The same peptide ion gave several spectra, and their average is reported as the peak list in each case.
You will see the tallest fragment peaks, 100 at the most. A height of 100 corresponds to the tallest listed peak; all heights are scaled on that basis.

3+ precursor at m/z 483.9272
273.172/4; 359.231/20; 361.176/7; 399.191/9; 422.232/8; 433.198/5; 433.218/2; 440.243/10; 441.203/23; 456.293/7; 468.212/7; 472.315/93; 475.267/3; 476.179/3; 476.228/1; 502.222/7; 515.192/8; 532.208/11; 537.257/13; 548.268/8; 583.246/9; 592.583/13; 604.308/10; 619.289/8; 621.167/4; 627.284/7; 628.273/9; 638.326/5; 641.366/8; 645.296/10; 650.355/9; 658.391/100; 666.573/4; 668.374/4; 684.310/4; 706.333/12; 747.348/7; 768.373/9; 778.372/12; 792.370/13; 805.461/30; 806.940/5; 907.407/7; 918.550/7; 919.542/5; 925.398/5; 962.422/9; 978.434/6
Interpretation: NSIGC[Carbamidomethyl]LFWLLAR
Assignment confidence: 99%
Runners-up: -
PTMs: carbamidomethylation on C5
Calculated monoisotopic mass: 1448.7598 Da
Share of listed intensity explained: 57%
Order not fixed by the main ion series: S2-C5, L10-R12
Peak identities:
- 359.231: y3
- 472.315: y4
- 658.391: y5
- 805.461: y6
- 918.550: y7
- 668.374: y11++
- 532.208: b5
- 645.296: b6
- 792.370: b7
- 978.434: b8
- 641.366: y5-NH3
- 515.192: b5-NH3
- 627.284: b6-H2O
- 628.273: b6-NH3
- 919.542: y7 M+1

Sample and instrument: This one is from Zea mays. The spectra were recorded with CID fragmentation.